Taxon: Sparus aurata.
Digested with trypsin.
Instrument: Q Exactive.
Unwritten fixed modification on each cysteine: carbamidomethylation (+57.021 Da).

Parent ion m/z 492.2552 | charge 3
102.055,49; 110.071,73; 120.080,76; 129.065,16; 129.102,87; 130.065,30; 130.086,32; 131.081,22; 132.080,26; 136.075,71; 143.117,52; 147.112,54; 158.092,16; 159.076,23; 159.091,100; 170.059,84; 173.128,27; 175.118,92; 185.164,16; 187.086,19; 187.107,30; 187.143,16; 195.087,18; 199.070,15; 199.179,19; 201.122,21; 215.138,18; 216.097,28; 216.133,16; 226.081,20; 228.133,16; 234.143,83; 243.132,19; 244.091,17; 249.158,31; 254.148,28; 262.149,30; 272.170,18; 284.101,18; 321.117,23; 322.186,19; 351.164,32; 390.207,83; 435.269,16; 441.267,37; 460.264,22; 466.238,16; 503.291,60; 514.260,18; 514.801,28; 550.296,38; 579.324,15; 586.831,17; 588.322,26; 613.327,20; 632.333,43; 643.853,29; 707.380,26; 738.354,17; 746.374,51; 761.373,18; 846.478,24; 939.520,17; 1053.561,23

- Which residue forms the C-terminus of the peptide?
  It is arginine (R).

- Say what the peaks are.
  102.055 imm. E | 131.081 a2 | 158.092 y1-NH3 | 159.076 b2 | 175.118 y1 | 254.148 b3-H2O | 262.149 y2 | 390.207 y3 | 503.291 y4 | 632.333 y5 | 746.374 y6

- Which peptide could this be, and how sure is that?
  ASLESQLNEIQSR - secure

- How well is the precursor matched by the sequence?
  The calculated m/z comes out at 492.2547, for an error of +1.0 ppm.